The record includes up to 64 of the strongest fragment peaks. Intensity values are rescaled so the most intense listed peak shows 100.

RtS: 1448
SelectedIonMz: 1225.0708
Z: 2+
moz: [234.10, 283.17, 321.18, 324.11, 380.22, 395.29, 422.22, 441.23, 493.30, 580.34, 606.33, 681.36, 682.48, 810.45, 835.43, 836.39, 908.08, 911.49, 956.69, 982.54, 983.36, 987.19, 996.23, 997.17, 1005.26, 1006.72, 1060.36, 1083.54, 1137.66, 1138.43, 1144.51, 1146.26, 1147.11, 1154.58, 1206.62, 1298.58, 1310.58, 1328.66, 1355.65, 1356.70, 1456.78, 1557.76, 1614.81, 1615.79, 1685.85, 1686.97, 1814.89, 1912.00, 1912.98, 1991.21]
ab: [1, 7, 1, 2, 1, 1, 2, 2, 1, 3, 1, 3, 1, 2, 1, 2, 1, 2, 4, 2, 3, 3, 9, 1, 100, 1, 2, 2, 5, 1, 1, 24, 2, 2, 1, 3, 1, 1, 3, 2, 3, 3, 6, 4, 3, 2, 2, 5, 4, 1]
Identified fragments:
- y_3, 321.18
- y_4, 422.22
- y_5, 493.30
- y_6, 580.34
- y_7, 681.36
- y_8, 810.45
- y_9, 911.49
- y_10, 982.54
- y_11, 1083.54
- y_12, 1154.58
- y_14, 1298.58
- y_15, 1355.65
- y_16, 1456.78
- y_17, 1557.76
- y_18, 1614.81
- y_19, 1685.85
- y_21, 1912.00
- y_21^2, 956.69
- y_22^2, 1005.26
- y_25^2, 1146.26
- b_5, 441.23
- b_9, 835.43
- y_22-H2O^2, 996.23
- y_7+i, 682.48
- y_15+i, 1356.70
- y_18+i, 1615.79
- y_19+i, 1686.97
- y_21+i, 1912.98
What it could be:
1. ASPGQPPEAGTTGGSATATETSATSSK: 99%
Monoisotopic mass: 2448.1252 Da; Precursor error: +0.7 ppm; Matched intensity: 82%; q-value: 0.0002; Neutral mass: 2448.127 Da; Stretches of unproven order: A1-S2, P3-Q5, P7-E8, G14-S15, S25-K27

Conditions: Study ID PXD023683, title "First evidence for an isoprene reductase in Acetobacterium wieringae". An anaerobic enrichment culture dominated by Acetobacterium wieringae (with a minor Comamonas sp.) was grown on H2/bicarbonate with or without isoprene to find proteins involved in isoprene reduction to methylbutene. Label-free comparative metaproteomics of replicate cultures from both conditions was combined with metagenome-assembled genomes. The digest was prepared with trypsin. Acquired on Orbitrap Fusion Lumos with HCD. Fragment tolerance: 0.5 m/z.